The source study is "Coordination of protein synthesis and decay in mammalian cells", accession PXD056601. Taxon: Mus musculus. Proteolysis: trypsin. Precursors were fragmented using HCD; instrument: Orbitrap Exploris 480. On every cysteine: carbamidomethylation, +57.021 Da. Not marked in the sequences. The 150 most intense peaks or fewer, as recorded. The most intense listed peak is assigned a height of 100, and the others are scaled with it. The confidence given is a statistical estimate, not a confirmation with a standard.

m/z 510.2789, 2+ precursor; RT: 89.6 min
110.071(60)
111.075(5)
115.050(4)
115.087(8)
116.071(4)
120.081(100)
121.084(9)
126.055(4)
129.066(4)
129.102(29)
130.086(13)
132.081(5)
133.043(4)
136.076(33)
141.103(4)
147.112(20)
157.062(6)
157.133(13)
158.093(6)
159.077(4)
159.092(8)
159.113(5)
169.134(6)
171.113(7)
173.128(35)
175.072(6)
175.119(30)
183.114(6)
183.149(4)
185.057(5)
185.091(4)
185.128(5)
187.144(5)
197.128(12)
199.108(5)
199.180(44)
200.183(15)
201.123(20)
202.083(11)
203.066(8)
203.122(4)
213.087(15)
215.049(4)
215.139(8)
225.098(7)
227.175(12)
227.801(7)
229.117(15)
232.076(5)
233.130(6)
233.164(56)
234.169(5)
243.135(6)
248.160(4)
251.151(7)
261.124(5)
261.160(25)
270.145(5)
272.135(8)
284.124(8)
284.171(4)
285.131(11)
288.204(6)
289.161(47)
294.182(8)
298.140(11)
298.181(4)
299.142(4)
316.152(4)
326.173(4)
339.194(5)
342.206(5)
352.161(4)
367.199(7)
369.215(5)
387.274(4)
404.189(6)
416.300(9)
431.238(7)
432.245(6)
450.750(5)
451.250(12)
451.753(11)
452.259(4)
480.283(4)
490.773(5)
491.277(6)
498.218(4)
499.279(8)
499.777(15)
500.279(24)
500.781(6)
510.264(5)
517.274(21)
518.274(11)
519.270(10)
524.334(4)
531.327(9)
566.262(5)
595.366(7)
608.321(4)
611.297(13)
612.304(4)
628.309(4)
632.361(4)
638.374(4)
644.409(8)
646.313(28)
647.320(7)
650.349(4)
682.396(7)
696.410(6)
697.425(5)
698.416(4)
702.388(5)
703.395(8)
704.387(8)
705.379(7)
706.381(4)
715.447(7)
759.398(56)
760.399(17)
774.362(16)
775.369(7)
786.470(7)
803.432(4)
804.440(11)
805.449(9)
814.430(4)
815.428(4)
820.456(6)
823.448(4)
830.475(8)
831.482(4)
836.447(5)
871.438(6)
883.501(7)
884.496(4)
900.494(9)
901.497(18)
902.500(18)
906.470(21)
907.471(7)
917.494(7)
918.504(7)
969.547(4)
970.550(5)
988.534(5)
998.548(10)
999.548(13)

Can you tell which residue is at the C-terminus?
R, that is, arginine.

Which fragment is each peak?
120.081 (immonium F), 121.084 (immonium F+i), 158.093 (y_1-NH3), 175.119 (y_1), 233.164 (a_2), 234.169 (a_2+i), 261.160 (b_2), 272.135 (y_2-NH3), 289.161 (y_2), 404.189 (y_3), 517.274 (y_4), 628.309 (y_5-H2O), 646.313 (y_5), 647.320 (y_5+i), 759.398 (y_6), 760.399 (y_6+i), 906.470 (y_7), 907.471 (y_7+i)

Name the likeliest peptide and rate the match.
1. IFLEIDNR (confident, 99%)
Further peaks fit a co-eluting peptide: LLDSVPPTAISHFK, 3+, precursor 508.95. Ions: 147.112 (y_1), 227.175 (b_2), 294.182 (y_2), 431.238 (y_3), 518.274 (y_4), 702.388 (y_6), 900.494 (y_8)